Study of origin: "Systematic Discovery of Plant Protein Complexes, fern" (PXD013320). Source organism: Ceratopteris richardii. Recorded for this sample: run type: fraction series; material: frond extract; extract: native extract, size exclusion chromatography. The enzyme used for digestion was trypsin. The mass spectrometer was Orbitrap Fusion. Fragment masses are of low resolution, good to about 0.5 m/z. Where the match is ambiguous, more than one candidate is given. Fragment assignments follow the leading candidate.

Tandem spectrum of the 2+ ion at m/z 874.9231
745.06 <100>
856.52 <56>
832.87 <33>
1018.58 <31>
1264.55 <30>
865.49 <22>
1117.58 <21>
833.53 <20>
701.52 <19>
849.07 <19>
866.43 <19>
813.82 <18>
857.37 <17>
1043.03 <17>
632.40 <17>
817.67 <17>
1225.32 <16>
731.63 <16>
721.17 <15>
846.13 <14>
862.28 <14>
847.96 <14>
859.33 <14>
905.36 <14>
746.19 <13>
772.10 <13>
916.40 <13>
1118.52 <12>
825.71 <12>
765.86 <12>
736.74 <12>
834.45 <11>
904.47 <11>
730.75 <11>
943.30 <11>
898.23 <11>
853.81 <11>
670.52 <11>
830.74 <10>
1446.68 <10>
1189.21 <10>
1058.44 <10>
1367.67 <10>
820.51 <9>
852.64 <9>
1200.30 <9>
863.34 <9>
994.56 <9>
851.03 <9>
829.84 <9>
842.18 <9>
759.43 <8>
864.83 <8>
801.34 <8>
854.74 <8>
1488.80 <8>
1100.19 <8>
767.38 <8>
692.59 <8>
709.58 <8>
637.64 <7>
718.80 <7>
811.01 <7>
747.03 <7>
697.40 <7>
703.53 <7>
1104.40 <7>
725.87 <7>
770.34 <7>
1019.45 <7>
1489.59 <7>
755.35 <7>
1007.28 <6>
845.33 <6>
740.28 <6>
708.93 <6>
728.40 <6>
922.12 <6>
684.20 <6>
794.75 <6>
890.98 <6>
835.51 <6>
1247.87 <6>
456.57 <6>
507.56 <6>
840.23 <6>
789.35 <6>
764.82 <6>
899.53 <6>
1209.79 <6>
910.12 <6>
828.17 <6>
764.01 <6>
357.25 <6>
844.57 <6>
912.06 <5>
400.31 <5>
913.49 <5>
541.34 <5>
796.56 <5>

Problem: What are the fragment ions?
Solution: 833.53 = y7; 904.47 = y8; 1018.58 = y9; 1117.58 = y10; 1264.55 = y11; 701.52 = y12^2+; 632.40 = b5; 899.53 = b8-NH3; 703.53 = a6; 834.45 = y7 iso1; 1019.45 = y9 iso1; 1118.52 = y10 iso1

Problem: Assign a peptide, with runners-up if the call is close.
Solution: LYAHFVNAPSNDWSK
Estimated confidence: 0.99

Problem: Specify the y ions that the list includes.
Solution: y7, y8, y9, y10, y11 and y12.

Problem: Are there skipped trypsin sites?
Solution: None present.

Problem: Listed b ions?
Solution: b5.

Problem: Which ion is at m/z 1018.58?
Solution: m/z 1018.58, ion y9, the last 9 residues (NAPSNDWSK), charge 1+.